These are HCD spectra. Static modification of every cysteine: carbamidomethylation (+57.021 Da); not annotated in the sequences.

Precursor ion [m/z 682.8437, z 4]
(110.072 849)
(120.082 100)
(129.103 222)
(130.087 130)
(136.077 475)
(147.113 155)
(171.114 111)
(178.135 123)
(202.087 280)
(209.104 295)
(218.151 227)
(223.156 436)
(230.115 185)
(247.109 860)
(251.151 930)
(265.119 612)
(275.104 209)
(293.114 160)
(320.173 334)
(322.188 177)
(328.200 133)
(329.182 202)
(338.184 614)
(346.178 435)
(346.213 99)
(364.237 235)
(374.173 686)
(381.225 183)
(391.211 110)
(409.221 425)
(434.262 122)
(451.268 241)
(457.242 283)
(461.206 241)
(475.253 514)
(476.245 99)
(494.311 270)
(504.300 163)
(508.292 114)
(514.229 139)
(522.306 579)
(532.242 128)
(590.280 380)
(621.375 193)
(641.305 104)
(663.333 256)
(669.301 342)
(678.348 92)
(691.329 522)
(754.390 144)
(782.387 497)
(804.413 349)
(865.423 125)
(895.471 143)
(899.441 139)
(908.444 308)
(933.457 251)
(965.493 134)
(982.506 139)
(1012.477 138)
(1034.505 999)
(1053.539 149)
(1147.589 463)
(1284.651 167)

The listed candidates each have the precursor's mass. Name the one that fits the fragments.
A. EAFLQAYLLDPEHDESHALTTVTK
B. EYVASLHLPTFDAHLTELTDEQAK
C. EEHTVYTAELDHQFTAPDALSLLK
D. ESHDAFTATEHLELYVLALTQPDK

Candidate B. Matched b and y ion counts: 1 for A, 16 for B, 1 for C and 1 for D.

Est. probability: 99%
Fragment assignments: 110.072 -> imm(H), 120.082 -> imm(F), 129.103 -> y(1)-18, 130.087 -> y(1)-17, 136.077 -> imm(Y), 147.113 -> y(1), 171.114 -> internal VA, 209.104 -> internal AH, 218.151 -> y(2), 223.156 -> internal LH-28, 251.151 -> internal LH, 265.119 -> a(2), 275.104 -> b(2)-18, 293.114 -> b(2), 320.173 -> internal SLH-18, 322.188 -> internal AHL, 328.200 -> y(3)-18, 329.182 -> y(3)-17, 338.184 -> internal SLH, 346.178 -> internal PTF, 346.213 -> y(3), 364.237 -> internal LHL, 374.173 -> b(3)-18, 409.221 -> internal ASLH, 451.268 -> internal SLHL, 457.242 -> b(8)^2, 461.206 -> internal PTFD, 475.253 -> y(4), 532.242 -> b(5)-18, 590.280 -> y(5), 663.333 -> b(6), 669.301 -> internal PTFDAH, 678.348 -> y(12)^2, 691.329 -> y(6), 782.387 -> b(7)-18, 804.413 -> y(7), 895.471 -> b(8)-18, 899.441 -> y(16)-18^2, 908.444 -> y(16)^2, 933.457 -> y(8), 1034.505 -> y(9), 1147.589 -> y(10), 1284.651 -> y(11)